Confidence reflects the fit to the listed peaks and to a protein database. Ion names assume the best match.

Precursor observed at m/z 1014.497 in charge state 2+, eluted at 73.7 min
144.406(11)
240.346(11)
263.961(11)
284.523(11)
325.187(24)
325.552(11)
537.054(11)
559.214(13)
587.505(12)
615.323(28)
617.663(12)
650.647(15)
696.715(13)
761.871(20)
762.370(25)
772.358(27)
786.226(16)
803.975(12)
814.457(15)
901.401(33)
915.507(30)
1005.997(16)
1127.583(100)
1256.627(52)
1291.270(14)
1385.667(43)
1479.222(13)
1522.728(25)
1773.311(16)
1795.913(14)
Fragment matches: {"y7": 814.46, "y8": 915.51, "y10": 1127.58, "y11": 1256.63, "y12": 1385.67, "y13": 1522.73, "y13++": 761.87, "b6": 772.36, "b7": 901.40, "b3-H2O": 325.19, "int YHEE": 559.21, "y13++ iso1": 762.37}
Rank 1: ITQYHEEPDTPC[+57.0215]VLGLR (confidence 0.90)
Intensity explained: 62%
Taxon: Sparus aurata
Observed mass: 2026.979 Da
Order not shown by the fragments: I1-Y4, P8-D9, P11-R17

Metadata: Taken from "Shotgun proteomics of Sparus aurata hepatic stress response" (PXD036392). The sample was taken from Sparus aurata. The sample: material: liver; trial: net handling; time: 45 days. Digestion was done with trypsin. Spectra were acquired on Q Exactive.